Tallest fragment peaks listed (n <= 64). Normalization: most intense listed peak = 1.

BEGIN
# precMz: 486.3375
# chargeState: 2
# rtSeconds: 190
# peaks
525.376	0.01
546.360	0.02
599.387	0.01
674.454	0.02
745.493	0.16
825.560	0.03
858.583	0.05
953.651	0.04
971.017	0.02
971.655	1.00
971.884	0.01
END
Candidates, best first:
1. IIAKVTAKK, 95%
Formula: C45H86N12O11 | Monoisotopic mass: 970.6539 Da | Precursor mass error: +6.7 ppm | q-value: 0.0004 | Protein's organism: Homo sapiens
Assigned peaks:
| m/z | ion |
|---|---|
| 525.376 | b_5 |
| 546.360 | y_5 |
| 674.454 | y_6 |
| 745.493 | y_7 |
| 825.560 | b_8 |
| 858.583 | y_8 |
| 971.655 | parent |

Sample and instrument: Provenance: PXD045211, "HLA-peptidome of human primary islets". The sample material stems from Homo sapiens. Conditions of this sample: material: pancreatic islets; clinical group: non-diabetic donor; treatment: none (untreated); extract: HLA class I-bound peptides (W6/32 immunoprecipitation). Data were acquired on peptides that had not been treated with a protease. MS used: timsTOF SCP.